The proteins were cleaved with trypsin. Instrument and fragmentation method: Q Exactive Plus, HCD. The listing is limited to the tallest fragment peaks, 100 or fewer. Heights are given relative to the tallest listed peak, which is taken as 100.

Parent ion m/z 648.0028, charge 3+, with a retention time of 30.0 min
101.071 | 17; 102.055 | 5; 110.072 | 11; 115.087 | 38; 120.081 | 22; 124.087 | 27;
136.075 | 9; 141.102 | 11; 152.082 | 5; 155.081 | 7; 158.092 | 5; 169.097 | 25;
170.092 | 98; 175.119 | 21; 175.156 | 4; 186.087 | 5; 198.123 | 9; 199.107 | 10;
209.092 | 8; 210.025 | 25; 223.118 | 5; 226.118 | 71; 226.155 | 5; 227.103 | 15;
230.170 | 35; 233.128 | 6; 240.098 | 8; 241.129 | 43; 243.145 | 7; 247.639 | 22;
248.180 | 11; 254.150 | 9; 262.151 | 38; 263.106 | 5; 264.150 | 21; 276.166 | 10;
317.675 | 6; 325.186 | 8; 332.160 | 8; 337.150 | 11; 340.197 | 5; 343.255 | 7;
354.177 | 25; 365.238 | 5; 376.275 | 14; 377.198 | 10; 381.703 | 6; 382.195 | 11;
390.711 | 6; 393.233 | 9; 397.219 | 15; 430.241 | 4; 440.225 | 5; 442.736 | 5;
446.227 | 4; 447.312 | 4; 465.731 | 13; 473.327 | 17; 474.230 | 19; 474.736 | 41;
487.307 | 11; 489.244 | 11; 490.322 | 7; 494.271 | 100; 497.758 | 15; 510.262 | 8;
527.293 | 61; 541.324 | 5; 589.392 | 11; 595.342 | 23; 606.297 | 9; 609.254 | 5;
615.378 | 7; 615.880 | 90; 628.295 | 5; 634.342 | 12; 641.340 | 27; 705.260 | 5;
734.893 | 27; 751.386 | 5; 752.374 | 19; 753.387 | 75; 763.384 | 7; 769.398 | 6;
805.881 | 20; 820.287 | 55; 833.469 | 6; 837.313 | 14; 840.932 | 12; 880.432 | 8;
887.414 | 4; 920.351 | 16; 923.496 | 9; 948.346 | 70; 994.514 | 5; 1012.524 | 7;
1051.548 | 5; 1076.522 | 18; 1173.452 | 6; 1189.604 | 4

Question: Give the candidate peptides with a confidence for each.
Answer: [TMT6plex]-SLGM[Oxidation]EQGAGLPEPPSAR
How sure: high
Alternative assignments: -

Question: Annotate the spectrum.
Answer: 101.071 (immonium Q) | 102.055 (immonium E) | 158.092 (y1-17) | 175.119 (y1) | 230.170 (whole tag) | 264.150 (y5^2) | 377.198 (y7^2) | 430.241 (y4) | 487.307 (b3) | 510.262 (y5-17) | 527.293 (y5) | 634.342 (b4) | 753.387 (y7) | 763.384 (b5) | 923.496 (y9) | 1012.524 (b9-64) | 1051.548 (y11) | 1076.522 (b9) | 1189.604 (b10)

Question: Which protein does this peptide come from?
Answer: AmmeMemoRadiSam system protein A (amrA, A0ABX6NIX8), residues 29 to 45; number of other genes with the same peptide: 1.